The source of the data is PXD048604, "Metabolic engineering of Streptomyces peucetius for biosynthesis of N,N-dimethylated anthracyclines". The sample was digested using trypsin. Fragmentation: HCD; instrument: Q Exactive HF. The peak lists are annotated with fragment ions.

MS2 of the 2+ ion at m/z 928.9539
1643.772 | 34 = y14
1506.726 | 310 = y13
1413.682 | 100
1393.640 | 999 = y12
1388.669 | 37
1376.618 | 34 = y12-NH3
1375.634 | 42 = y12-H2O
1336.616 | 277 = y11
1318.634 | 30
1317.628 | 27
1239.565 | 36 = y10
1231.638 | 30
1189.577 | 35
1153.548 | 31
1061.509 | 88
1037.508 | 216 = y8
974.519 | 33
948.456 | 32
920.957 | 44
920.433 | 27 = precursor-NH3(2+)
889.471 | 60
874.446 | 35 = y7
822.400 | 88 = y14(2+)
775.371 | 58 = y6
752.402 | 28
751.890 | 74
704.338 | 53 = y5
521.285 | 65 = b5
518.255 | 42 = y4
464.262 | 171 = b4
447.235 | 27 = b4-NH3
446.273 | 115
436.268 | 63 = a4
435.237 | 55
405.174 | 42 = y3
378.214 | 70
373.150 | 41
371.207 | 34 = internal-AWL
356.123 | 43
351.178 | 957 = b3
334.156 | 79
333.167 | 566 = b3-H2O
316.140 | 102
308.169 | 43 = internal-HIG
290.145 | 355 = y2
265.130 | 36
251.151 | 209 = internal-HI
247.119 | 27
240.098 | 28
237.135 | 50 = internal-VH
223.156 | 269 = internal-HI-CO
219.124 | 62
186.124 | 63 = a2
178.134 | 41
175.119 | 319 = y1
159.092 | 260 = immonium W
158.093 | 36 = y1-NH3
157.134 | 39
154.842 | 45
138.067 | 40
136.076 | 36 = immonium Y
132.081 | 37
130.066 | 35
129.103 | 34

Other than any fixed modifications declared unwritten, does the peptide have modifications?
No modification to report.

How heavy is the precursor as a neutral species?
Take the m/z, subtract 1.00728, multiply what remains by 2, and you get 1855.893 Da.

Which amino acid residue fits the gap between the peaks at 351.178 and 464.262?
For a gap of 113.084, the match is leucine or isoleucine (L/I), with residue mass 113.084.

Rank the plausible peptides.
* NVHIGPSDYVAWLDDR | firm, 99%